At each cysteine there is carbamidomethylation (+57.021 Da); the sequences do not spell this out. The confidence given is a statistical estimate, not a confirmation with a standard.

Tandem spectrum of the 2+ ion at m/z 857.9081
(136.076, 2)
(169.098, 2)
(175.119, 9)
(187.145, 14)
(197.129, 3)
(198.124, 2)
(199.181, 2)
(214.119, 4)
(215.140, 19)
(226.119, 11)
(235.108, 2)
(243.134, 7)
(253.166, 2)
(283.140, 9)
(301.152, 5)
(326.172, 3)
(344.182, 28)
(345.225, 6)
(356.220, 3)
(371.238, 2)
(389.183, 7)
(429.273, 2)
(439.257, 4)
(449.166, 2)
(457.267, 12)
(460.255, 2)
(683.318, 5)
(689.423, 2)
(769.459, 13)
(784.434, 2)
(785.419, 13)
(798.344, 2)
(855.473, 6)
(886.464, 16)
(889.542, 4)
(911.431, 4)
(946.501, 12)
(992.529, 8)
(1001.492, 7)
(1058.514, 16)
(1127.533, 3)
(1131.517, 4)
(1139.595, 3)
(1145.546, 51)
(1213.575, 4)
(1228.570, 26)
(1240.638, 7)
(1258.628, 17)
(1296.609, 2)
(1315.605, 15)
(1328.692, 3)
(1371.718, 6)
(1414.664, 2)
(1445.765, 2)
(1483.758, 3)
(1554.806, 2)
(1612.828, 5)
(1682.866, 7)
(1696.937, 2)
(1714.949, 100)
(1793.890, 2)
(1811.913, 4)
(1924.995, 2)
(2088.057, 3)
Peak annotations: 175.119 [y1] | 683.318 [y5] | 798.344 [y6] | 911.431 [y7] | 1131.517 [y9] | 1228.570 [y10] | 1315.605 [y11] | 1414.664 [y12] | 214.119 [b2] | 301.152 [b3] | 283.140 [b3-H2O] | 136.076 [Y immonium]
Candidate sequences:
1) VNSVSPGYIDTEMFR | firm
Mods: none
Chemical formula: C75H115N19O25S
Error: -0.9 ppm
Explained intensity: 16%
Bond coverage: 9 of 14
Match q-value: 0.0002
Precursor neutral mass: 1713.802 Da
Residues whose order the peaks leave open: V1-N2, G7-Y8, T11-F14

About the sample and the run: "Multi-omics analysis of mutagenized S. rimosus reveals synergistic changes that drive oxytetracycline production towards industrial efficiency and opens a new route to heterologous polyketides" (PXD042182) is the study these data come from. The sample was obtained from Streptomyces rimosus subsp. rimosus. Sample details: material: cells. The protease used was trypsin. These spectra were measured on Q Exactive HF. Where isotope peaks gave a fragment's charge, it was converted to its singly charged m/z.